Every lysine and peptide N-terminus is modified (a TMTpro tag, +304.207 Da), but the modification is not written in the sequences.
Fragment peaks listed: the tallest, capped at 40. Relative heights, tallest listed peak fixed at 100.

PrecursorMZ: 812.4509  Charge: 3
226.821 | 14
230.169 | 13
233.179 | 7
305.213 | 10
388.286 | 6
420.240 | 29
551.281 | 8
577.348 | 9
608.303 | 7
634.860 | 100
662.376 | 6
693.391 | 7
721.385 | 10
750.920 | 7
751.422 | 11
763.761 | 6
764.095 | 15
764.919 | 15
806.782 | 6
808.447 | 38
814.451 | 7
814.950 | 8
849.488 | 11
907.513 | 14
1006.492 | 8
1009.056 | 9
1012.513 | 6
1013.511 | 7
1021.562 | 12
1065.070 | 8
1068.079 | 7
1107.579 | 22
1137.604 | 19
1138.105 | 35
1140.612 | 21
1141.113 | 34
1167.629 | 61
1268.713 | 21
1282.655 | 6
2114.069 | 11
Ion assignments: 305.213 = tag ion, 420.240 = b1, 551.281 = b2, 577.348 = b5²⁺, 608.303 = b3, 634.860 = b6²⁺, 662.376 = int GKGD, 693.391 = a4, 721.385 = b4, 751.422 = y4, 764.919 = b8²⁺, 806.782 = p-NH3³⁺, 808.447 = y5, 814.451 = b9²⁺, 814.950 = b9²⁺+i, 907.513 = y6, 1167.629 = y8, 1268.713 = b6, 1282.655 = y9
Shortlist:
1) DMGLKDPYVGKGDQ - 99%
Molecular formula: C89[13C]21H178N20[15N]6O32S; Monoisotopic mass: 2434.3348 Da; Matched intensity: 58%; Bonds covered: 9 of 13; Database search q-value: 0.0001; Organism: Bdellovibrio bacteriovorus; Neutral mass: 2434.331 Da

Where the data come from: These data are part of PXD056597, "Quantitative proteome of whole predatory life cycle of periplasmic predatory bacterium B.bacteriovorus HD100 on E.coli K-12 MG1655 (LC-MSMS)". In terms of species, the sample is from Bdellovibrio bacteriovorus HD100. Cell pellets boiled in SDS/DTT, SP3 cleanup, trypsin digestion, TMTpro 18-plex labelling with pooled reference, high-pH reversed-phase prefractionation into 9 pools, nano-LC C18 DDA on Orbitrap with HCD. Sample details: strain: HD100 and K-12 MG1655; material: cell pellet; genotype: wild type; medium: Ca/HEPES buffer. Peptides were generated by digestion with trypsin. Instrument = Orbitrap Fusion Lumos.